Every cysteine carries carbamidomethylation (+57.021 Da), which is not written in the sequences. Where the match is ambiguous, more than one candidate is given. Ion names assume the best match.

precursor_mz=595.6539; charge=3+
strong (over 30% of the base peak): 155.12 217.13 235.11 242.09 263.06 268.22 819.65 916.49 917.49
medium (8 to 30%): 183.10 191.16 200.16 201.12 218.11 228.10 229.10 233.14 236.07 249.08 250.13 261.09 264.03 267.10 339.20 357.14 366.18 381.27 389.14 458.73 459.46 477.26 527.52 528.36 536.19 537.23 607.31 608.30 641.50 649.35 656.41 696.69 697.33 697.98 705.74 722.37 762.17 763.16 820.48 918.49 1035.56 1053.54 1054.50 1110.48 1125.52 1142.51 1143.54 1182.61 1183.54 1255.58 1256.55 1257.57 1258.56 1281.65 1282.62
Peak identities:
ion	m/z
y1	155.12
y2	268.22
y3	381.27
y3^2+	191.16
y4	528.36
y5	656.41
y7	916.49
y7^2+	458.73
y8	1053.54
y8^2+	527.52
y9	1182.61
y10	1281.65
y10^2+	641.50
y12^2+	762.17
y13^2+	819.65
b2	263.06
b10	1257.57
a2	235.11
y7 isotope	917.49
y8 isotope	1054.50
y9 isotope	1183.54
b10 isotope	1258.56
y10 isotope	1282.62
Proposed sequence: FDLQVEHPYQFLLK(+8) (99%)
PTMs: a heavy SILAC label on K14
Formula: C80[13C]6H125N17[15N]2O22
Calculated mass: 1783.9389 Da
Share of listed intensity explained: 51%
From protein: Cyclin-K (CCNK, O75909)
Order not fixed by the main ion series: L3-Q4, P8-Y9

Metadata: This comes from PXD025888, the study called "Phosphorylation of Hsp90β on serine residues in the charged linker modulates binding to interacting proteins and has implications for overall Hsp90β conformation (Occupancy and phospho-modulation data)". Species: Homo sapiens. Run on Orbitrap Fusion. Expect fragment mass errors of up to 0.5 m/z.